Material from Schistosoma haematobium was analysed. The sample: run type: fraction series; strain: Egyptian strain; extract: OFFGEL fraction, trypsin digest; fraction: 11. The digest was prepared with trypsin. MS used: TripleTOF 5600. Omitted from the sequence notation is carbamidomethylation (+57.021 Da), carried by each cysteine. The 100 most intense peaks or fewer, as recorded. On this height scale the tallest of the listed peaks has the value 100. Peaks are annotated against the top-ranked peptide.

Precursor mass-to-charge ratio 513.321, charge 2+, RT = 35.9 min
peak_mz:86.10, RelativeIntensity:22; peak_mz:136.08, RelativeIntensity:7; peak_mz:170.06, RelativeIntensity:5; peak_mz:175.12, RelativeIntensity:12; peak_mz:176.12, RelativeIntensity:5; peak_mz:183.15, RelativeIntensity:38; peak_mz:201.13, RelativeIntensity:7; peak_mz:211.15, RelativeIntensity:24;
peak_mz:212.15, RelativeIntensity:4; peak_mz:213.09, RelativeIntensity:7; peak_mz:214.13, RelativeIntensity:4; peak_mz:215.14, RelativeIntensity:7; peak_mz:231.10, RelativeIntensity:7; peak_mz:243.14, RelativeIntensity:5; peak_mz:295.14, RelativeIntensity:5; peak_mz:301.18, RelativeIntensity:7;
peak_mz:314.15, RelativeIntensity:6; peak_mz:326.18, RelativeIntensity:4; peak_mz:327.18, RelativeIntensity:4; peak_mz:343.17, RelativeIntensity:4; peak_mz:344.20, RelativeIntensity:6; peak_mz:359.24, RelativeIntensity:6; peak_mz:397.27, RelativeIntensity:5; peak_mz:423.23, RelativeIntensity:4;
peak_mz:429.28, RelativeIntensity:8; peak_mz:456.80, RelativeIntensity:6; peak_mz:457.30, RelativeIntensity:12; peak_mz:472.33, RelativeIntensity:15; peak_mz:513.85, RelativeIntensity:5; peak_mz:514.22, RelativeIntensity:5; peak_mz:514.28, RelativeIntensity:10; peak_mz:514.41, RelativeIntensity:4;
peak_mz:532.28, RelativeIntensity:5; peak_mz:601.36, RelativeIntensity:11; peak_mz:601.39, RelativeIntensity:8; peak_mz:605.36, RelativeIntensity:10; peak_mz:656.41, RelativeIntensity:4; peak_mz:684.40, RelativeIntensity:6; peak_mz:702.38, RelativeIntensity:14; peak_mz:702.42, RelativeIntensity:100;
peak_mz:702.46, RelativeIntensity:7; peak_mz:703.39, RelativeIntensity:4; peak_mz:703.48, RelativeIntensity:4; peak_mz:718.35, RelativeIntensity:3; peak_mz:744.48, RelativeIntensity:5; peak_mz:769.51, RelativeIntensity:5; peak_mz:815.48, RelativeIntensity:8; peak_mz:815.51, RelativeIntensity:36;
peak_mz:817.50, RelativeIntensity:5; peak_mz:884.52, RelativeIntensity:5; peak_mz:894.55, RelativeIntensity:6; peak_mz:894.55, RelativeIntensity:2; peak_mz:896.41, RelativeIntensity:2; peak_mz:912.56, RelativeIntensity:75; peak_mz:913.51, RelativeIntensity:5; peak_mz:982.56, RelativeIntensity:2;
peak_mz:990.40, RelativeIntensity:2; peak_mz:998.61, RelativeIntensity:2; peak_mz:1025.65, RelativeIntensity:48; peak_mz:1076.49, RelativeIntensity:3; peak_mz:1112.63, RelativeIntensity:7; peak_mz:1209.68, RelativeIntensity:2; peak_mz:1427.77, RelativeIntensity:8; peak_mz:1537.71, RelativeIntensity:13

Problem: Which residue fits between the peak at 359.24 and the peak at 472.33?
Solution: Gap of 113.09 observed, consistent with residue mass 113.08 for leucine or isoleucine (L/I).

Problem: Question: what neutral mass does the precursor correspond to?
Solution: It comes to 1024.627 Da, via (m/z − 1.00728) × 2.

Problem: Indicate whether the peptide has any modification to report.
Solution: None.

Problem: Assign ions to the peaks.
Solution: 175.12 y1+, 359.24 y3+, 472.33 y4+, 601.36 y5+, 301.18 y5++, 702.42 y6+, 815.51 y7+, 912.56 y8+, 211.15 b2+, 684.40 y6-H2O+, 894.55 y8-H2O+, 183.15 a2+, 1025.65 p+, 86.10 imm. L/I, 212.15 b2+ isotope

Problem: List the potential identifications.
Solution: IPITELLAR 99%

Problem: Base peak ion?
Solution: That peak, m/z 702.42, is y6+: the last 6 residues (TELLAR), charge 1+.

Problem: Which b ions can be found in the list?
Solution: b2.